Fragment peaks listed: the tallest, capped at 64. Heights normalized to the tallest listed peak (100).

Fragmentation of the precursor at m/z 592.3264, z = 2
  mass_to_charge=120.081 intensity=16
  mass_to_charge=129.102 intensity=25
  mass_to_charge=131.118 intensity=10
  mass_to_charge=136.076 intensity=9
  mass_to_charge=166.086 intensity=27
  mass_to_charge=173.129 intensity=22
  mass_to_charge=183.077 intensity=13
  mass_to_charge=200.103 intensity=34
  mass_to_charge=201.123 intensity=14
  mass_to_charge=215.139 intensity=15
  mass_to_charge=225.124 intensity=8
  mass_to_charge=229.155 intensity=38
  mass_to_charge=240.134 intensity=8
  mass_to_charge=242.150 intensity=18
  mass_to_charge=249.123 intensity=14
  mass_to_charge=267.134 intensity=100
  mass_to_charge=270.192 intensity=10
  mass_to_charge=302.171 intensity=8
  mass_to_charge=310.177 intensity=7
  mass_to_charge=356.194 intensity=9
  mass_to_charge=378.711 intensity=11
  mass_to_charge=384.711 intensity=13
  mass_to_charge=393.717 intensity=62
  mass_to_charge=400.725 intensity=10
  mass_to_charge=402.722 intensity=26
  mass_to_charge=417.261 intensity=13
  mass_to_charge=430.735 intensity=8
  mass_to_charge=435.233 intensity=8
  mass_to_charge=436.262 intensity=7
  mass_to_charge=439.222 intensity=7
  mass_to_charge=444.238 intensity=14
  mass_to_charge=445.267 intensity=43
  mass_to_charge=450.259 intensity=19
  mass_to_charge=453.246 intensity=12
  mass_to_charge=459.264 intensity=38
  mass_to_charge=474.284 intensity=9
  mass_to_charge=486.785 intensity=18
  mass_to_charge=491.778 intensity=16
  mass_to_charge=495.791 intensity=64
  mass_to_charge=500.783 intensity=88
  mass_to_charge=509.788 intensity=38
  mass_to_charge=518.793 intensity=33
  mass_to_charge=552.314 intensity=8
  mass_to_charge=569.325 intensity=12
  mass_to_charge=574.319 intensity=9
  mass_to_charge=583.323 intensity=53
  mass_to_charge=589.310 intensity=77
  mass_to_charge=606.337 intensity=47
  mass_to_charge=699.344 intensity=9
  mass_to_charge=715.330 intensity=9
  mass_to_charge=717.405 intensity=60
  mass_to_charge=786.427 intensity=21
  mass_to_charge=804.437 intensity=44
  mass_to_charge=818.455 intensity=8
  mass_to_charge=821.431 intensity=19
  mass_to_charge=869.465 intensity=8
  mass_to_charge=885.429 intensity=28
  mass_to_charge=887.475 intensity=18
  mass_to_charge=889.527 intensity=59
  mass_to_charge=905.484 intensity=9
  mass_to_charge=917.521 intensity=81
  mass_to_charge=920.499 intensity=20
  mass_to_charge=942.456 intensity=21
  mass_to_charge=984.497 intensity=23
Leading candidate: RLFGDKSLTF (prob. 0.99)
Mods: none; Theoretical neutral mass: 1182.6397 Da; Error: -1.2 ppm; Matched intensity: 57%; Cleavages seen: 8 of 9; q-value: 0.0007; Protein: Antithrombin-III (SERPINC1, P01008); Location: 177-186
Matched peaks:
120.081  immonium F
166.086  y1
173.129  int SL-CO
201.123  int SL
215.139  int LT
249.123  y2-H2O
267.134  y2
270.192  b2
302.171  int SLT
393.717  b7-H2O 2+
402.722  b7 2+
417.261  b3
450.259  b8-H2O 2+
459.264  b8 2+
474.284  b4
500.783  b9-H2O 2+
509.788  b9 2+
583.323  parent-H2O 2+
589.310  b5
717.405  b6
786.427  b7-H2O
804.437  b7
889.527  a8
917.521  b8

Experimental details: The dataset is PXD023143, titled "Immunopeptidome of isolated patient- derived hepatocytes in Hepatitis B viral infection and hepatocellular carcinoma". The sample was sourced from Homo sapiens. Experimental condition: extract: HLA-I bound peptides (immunoprecipitation). Protease digestion: not performed. Fragmentation was carried out by HCD, with Orbitrap Fusion Lumos as the instrument.